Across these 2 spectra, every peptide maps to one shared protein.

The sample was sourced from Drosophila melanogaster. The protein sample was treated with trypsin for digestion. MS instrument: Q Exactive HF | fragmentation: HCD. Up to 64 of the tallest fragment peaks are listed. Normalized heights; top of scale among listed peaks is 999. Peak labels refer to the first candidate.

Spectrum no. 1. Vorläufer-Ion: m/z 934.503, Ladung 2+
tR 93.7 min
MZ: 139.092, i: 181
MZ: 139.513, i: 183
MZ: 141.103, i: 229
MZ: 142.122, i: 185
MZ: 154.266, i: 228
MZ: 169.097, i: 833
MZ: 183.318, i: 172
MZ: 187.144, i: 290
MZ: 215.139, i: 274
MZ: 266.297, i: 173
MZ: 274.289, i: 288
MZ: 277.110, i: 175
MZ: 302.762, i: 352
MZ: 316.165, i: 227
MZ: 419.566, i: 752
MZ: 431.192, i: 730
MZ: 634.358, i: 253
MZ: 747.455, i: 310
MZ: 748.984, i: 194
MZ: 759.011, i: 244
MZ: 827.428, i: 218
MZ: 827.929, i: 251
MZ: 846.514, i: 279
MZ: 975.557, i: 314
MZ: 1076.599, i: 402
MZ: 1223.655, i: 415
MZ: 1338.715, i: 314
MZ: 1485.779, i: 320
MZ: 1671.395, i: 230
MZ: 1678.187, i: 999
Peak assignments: 634.358 -> y5+; 747.455 -> y6+ +I; 846.514 -> y7+ +V; 975.557 -> y8+ +E; 1076.599 -> y9+ +T; 1223.655 -> y10+ +F; 1338.715 -> y11+ +D; 1485.779 -> y12+ +F; 827.428 -> y14++ +PA; 215.139 -> b2+ +IT; 187.144 -> a2+; 316.165 -> internal PAF; 431.192 -> internal PAFD; 827.929 -> y14++ M+1
Sequence: ITPAFDFTEVIC[Carbamidomethyl]TLLK (99%)

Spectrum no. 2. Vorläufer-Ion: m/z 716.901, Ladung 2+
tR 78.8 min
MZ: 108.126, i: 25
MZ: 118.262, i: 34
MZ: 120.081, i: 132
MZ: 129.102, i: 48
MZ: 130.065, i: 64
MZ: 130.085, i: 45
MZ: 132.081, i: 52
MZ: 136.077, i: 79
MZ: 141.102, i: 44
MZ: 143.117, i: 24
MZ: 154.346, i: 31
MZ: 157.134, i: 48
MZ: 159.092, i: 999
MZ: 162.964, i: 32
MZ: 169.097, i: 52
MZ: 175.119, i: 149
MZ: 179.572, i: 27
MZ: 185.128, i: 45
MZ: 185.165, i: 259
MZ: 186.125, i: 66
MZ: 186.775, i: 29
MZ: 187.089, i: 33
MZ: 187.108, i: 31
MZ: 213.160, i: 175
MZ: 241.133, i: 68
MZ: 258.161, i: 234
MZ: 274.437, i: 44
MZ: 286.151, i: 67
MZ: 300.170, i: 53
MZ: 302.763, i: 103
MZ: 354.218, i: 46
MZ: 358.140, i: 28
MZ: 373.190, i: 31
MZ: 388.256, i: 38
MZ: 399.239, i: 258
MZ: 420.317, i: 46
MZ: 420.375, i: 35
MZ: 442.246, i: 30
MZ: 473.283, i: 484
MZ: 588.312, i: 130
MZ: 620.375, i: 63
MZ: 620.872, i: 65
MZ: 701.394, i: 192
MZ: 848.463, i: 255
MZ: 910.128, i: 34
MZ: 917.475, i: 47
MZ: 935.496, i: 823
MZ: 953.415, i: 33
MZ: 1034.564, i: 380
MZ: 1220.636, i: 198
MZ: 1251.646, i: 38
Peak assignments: 175.119 -> y1+ +R; 473.283 -> y4+ +GLQ; 588.312 -> y5+ +D; 701.394 -> y6+ +L; 848.463 -> y7+ +F; 935.496 -> y8+ +S; 1034.564 -> y9+ +V; 1220.636 -> y10+ +W; 213.160 -> b2+ +VL; 399.239 -> b3+ +W; 286.151 -> y2-NH3+; 185.165 -> a2+; 169.097 -> internal VS-H2O; 187.108 -> internal VS; 300.170 -> internal LW; 373.190 -> internal WVS; 120.081 -> imm F; 159.092 -> imm W
Sequence: VLWVSFLDGLQR (99%)

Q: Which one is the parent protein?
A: Intermembrane lipid transfer protein Vps13 (Vps13, A1Z713).